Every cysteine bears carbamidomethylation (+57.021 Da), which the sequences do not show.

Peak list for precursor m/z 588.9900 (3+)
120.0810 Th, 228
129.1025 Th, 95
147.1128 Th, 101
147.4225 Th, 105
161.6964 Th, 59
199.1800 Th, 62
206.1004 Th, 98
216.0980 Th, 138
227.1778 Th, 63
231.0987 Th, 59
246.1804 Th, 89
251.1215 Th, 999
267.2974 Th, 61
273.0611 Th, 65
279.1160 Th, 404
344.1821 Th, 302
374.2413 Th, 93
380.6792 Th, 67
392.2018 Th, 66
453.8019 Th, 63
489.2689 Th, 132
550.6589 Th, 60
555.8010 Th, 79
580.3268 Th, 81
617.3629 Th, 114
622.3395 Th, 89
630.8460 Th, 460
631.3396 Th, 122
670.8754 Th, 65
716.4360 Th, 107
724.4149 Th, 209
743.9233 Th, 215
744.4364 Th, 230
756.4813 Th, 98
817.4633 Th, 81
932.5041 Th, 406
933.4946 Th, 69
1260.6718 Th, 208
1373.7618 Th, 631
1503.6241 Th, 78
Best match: MFLLTNLSEVKN[Deamidated]NLK - 0.95
Formula: C79H133N19O24S | Theoretical neutral mass: 1763.9492 Da | Matched intensity: 71% | Bond coverage: 11 of 14 | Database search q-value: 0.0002 | Source protein: Prefoldin subunit 1 (LOC113495979, A0A7E5VR98) | Stretches of unproven order: N6-L7, S8-E9, N13-L14
Explained peaks:
  147.1128 y1
  374.2413 y3
  489.2689 y4
  617.3629 y5
  716.4360 y6
  932.5041 y8
  580.3268 y10²⁺
  1260.6718 y11
  630.8460 y11²⁺
  1373.7618 y12
  743.9233 y13²⁺
  817.4633 y14²⁺
  279.1160 b2
  392.2018 b3
  129.1025 y1-H2O
  622.3395 y11-NH3²⁺
  251.1215 a2
  199.1800 internal-LL-CO
  216.0980 internal-TN
  227.1778 internal-LL
  120.0810 imm F

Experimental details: Species listed for the study: Spodoptera frugiperda and Trichoplusia ni. The sample: strain: High Five; material: cells; extract: tryptic peptides, high pH reversed-phase prefractionated; method: MaxQuant Andromeda peak list, HCD FTMS. Digestion: trypsin. Peaks come from MaxQuant's processed lists, in which most multiply charged fragments are given as 1+.